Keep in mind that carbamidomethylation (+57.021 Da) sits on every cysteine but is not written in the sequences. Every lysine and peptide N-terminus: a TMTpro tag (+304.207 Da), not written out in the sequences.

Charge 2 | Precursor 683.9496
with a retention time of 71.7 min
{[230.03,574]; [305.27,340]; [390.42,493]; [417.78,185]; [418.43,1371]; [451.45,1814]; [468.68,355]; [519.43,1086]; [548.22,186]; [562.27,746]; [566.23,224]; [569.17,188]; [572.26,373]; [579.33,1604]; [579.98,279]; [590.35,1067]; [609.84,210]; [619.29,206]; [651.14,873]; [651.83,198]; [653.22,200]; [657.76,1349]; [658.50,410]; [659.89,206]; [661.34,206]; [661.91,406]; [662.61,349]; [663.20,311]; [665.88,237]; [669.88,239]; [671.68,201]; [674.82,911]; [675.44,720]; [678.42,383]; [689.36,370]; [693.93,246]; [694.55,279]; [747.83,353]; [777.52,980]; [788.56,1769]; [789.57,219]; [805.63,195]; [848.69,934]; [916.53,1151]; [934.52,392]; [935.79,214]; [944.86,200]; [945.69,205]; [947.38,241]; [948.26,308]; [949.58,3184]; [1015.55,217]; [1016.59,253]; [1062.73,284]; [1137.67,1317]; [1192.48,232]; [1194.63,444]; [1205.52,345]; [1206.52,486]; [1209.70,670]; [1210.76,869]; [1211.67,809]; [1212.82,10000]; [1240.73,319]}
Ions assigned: [(390.42, "a_1"), (418.43, "b_1"), (451.45, "y_1"), (519.43, "b_2"), (572.26, "b_3-H2O"), (579.33, "y_2"), (590.35, "b_3"), (674.82, "prec-H2O++"), (678.42, "y_3"), (689.36, "b_4"), (777.52, "y_4"), (788.56, "b_5"), (789.57, "b_5 13C"), (848.69, "y_5"), (916.53, "b_6"), (949.58, "y_6")]
ID: LTAVVQK
P(correct): 0.99
PTMs: only the fixed ones | Formula: C50[13C]14H113N11[15N]4O16 | Monoisotopic mass: 1365.8841 Da | Intensity explained: 39% | Backbone bonds with an ion: 6 of 6 | Cleavage: one end was not made by the enzyme | Stretches of unproven order: none

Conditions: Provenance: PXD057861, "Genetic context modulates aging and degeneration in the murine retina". This sample is of Mus musculus origin. Protein digestion was performed with trypsin. Measured on Orbitrap Eclipse (CID). The fragment scans are low resolution (about ±0.5 m/z).